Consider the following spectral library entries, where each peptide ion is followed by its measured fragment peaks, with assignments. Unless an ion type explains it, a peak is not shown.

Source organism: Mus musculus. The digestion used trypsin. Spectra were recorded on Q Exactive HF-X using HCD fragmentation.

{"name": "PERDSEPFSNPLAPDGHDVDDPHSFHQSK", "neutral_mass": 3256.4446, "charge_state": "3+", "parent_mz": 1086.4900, "mz": [234.146, 266.126, 282.182, 344.193, 345.178, 362.204, 407.168, 446.204, 481.256, 498.230, 499.262, 522.193, 571.248, 580.252, 628.779, 646.329, 685.319, 714.303, 720.838, 733.361, 803.356, 870.427, 909.394, 967.472, 1146.002, 1159.499, 1263.561, 1272.581, 1296.599, 1341.642, 1369.636, 1371.622, 1380.603, 1411.624, 1440.673, 1548.682, 1605.720, 1652.750, 1709.779, 1720.723, 1799.762, 1817.788, 1888.831, 2290.953], "y": [2, 2, 4, 3, 3, 6, 2, 2, 2, 8, 13, 4, 6, 15, 14, 6, 7, 19, 8, 10, 14, 4, 27, 100, 45, 36, 5, 5, 8, 3, 16, 6, 6, 9, 50, 2, 4, 13, 3, 2, 3, 30, 6, 3], "label": ["y2", "internal HQ", "internal PLA", "y3-H2O", "y3-NH3", "y3", "internal PDGH", "internal PFSN", "y4-H2O", "b4", "y4", "internal PDGHD", "b10-H2O 2+", "b10 2+", "b11 2+", "y5", "b12 2+", "b6", "b13 2+", "y6", "y14 2+", "y7", "y16 2+", "y8", "b21 2+", "b10", "y23-H2O 2+", "y23 2+", "y11", "a12", "b12", "y25-H2O 2+", "y25 2+", "y12", "b13", "y13", "y14", "b15", "b16", "y15", "y16-H2O", "y16", "y17", "b21"]}
Assignment confidence: firm, 99%

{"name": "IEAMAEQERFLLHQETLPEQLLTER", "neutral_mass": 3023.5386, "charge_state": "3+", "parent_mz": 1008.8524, "mz": [215.136, 242.150, 243.133, 266.125, 314.174, 388.186, 405.209, 493.274, 518.296, 603.278, 784.896, 797.415, 848.927, 913.449, 954.976, 985.530, 1199.661, 1290.665, 1318.648, 1328.703, 1391.722, 1431.728, 1456.744, 1568.787, 1593.816, 1696.842, 1706.907, 2039.998], "y": [11, 4, 15, 4, 16, 2, 5, 4, 4, 3, 15, 18, 22, 22, 20, 100, 27, 20, 11, 30, 13, 37, 26, 12, 5, 2, 2, 2], "label": ["a2", "internal QL", "b2", "internal HQ", "b3", "y3-NH3", "y3", "y8 2+", "y4", "b10 2+", "b13 2+", "y13 2+", "b14 2+", "b15 2+", "b16-H2O 2+", "y8", "y10", "y21 2+", "b11", "y11", "y23 2+", "b12", "y12", "b13", "y13", "b14", "y14", "b17"]}
Assignment confidence: firm, 99%

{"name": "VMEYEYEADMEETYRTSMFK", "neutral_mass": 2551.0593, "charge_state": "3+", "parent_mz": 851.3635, "mz": [203.121, 231.117, 261.090, 265.118, 293.113, 294.181, 360.158, 404.143, 422.155, 424.154, 425.220, 512.255, 553.193, 585.216, 613.298, 711.819, 804.854, 869.372, 932.456, 950.911, 1015.426, 1096.964, 1152.478, 1161.481, 1226.995, 1227.503, 1291.605, 1422.630, 1537.663, 1608.706, 1737.728, 1900.776], "y": [100, 49, 28, 38, 40, 21, 24, 17, 16, 11, 7, 5, 6, 5, 10, 12, 28, 32, 14, 40, 27, 31, 12, 27, 8, 14, 18, 19, 21, 20, 9, 6], "label": ["a2", "b2", "internal ME", "internal TY", "internal EY", "y2", "b3", "internal EYE-H2O", "internal EYE", "internal MEY", "y3", "y4", "internal MEYE", "internal EYEY", "y5", "y11 2+", "y13 2+", "y14 2+", "y7", "y15 2+", "b8", "y17 2+", "y18-H2O 2+", "y18 2+", "y19 2+", "y19 2+ M+1", "y10", "y11", "y12", "y13", "y14", "y15"]}
Assignment confidence: firm, 99%

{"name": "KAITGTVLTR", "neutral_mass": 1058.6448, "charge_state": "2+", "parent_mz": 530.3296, "mz": [74.061, 84.081, 86.097, 175.119, 200.139, 313.223, 336.208, 646.390, 671.410, 747.436, 860.520, 931.557], "y": [8, 99, 60, 100, 16, 10, 19, 20, 9, 39, 26, 21], "label": ["imm(T)", "imm(K-NH3)", "imm(L/I)", "y1", "b2", "b3", "b7 2+", "y6", "b7", "y7", "y8", "y9"]}
Assignment confidence: firm, 99%

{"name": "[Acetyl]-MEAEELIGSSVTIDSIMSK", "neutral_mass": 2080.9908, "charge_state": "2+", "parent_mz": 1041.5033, "mz": [146.064, 147.113, 174.059, 183.077, 201.088, 234.146, 241.082, 259.093, 303.102, 312.120, 330.130, 365.186, 374.139, 443.214, 459.171, 478.272, 503.182, 565.302, 614.214, 632.225, 680.330, 745.308, 793.414, 858.391, 894.461, 915.416, 993.531, 1080.564, 1149.595, 1167.600, 1206.611, 1224.618, 1337.703, 1450.792, 1579.834, 1708.873], "y": [4, 9, 12, 4, 17, 15, 6, 27, 42, 12, 35, 21, 64, 3, 16, 6, 80, 21, 4, 100, 25, 38, 9, 12, 21, 5, 10, 12, 3, 16, 7, 55, 18, 5, 3, 1], "label": ["a1", "y1", "b1", "internal EA-H2O", "internal EA", "y2", "internal EE-H2O", "internal EE", "b2", "internal EAE-H2O", "internal EAE", "y3", "b3", "internal AEEL", "internal EAEE", "y4", "b4", "y5", "b5-H2O", "b5", "y6", "b6", "y7", "b7", "y8", "b8", "y9", "y10", "y11-H2O", "y11", "y12-H2O", "y12", "y13", "y14", "y15", "y16"]}
Assignment confidence: firm, 99%

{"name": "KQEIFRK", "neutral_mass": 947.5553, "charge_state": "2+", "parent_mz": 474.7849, "mz": [84.045, 84.081, 86.097, 101.071, 101.108, 129.102, 147.113, 239.151, 240.134, 257.161, 303.215, 386.205, 393.220, 402.225, 410.738, 466.274, 563.367, 692.405, 802.456, 803.445, 820.467], "y": [4, 82, 6, 6, 9, 100, 5, 8, 11, 4, 2, 2, 4, 16, 18, 16, 9, 34, 2, 7, 34], "label": ["imm(E-H2O)", "imm(K-NH3)", "imm(L/I)", "imm(Q)", "a1", "y1-H2O", "y1", "b2-H2O", "b2-NH3", "b2", "y2", "b3", "b6-NH3 2+", "y6-NH3 2+", "y6 2+", "p-NH3 2+", "y4", "y5", "b6", "y6-NH3", "y6"]}
Assignment confidence: firm, 99%